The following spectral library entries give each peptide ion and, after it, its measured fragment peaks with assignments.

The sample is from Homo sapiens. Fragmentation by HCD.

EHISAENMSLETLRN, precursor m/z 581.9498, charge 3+
110.072|0.03 immonium H;133.062|0.07 y1+;173.129|0.15 internal-IS-CO;201.071|0.03;201.124|0.06 internal-IS;
215.140|0.05 internal-TL;221.105|0.05;226.084|0.03;243.135|0.06 internal-LE;249.099|0.18 b2-H2O+;
253.167|0.03;267.110|0.25 b2+;272.137|0.07 y2-NH3+;289.163|0.14 y2+;315.109|0.03;
362.184|0.07 b3-H2O+;364.211|0.03 y6-H2O++;371.242|0.03 internal-TLR;373.216|0.03 y6++;380.195|0.24 b3+;
389.252|0.03;391.179|0.07 b7++;402.248|0.17 y3+;431.207|0.03;449.218|0.06 b4-H2O+;
456.701|0.03 b8++;467.229|0.06 b4+;473.693|0.04;482.206|0.03;482.275|0.03;
482.699|0.10;486.271|0.05 y4-NH3+;491.211|0.09 b9-H2O++;500.287|0.06 internal-ETLR;502.243|0.06;
503.297|0.61 y4+;518.296|0.06;520.254|0.13 b5-H2O+;538.266|0.10 b5+;613.372|0.04;
614.327|0.14 y5-H2O+;615.317|0.13 y5-NH3+;631.381|0.03;632.339|1.00 y5+;649.297|0.08 b6-H2O+;
667.308|0.25 b6+;700.407|0.04;718.422|0.03;727.415|0.05 y6-H2O+;728.399|0.08 y6-NH3+;
745.424|0.62 y6+;753.353|0.05 a7+;763.340|0.15 b7-H2O+;781.351|0.68 b7+;807.368|0.04;
814.447|0.09 y7-H2O+;815.436|0.09 y7-NH3+;832.456|0.62 y7+;894.382|0.04 b8-H2O+;912.391|0.13 b8+;
963.479|0.04;964.367|0.06;981.415|0.20 b9-H2O+;999.425|0.13 b9+
Assignment confidence: confident

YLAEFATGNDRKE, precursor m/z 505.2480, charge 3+
110.072|0.02;119.049|0.04;120.081|0.23 immonium F;129.103|0.04;130.087|0.02;
136.076|1.00 immonium Y;147.045|0.02;147.113|0.03;155.082|0.04 internal-AT-H2O;157.134|0.03 internal-LA-CO;
159.077|0.02 internal-TG;173.092|0.14 internal-AT;175.119|0.05;183.149|0.01;185.129|0.05 internal-LA;
191.118|0.06 internal-FA-CO;201.087|0.23 internal-AE;204.138|0.01;218.150|0.03;219.113|0.06 internal-FA;
231.113|0.02;249.124|0.05 internal-EF-CO;249.160|0.63 a2+;259.108|0.01 internal-EF-H2O;261.973|0.03;
271.176|0.02;276.156|0.02 y2+;277.120|0.03 internal-EF;277.155|0.15 b2+;302.151|0.02;
303.179|0.02;314.171|0.04 internal-LAE;320.167|0.02;330.146|0.02 internal-AEF-H2O;348.156|0.13 internal-AEF;
348.193|0.02 b3+;376.151|0.02;391.195|0.01;419.194|0.03 internal-AEFA;432.258|0.10 y3+;
434.218|0.04;449.210|0.02;489.285|0.02;519.256|0.01 y9++;547.284|0.03 y4+;
571.296|0.03;619.296|0.01 y11++;661.327|0.05 y5+;672.344|0.03;701.323|0.02 y6-NH3+;
718.349|0.28 y6+;723.179|0.03;743.386|0.02;775.380|0.01;800.403|0.03;
801.393|0.02 y7-H2O+;802.372|0.03 y7-NH3+;819.396|0.36 y7+;872.422|0.03 y8-H2O+;873.413|0.03 y8-NH3+;
890.434|0.25 y8+;1020.494|0.02;1037.504|0.12 y9+;1166.541|0.01 y10+
Assignment confidence: confident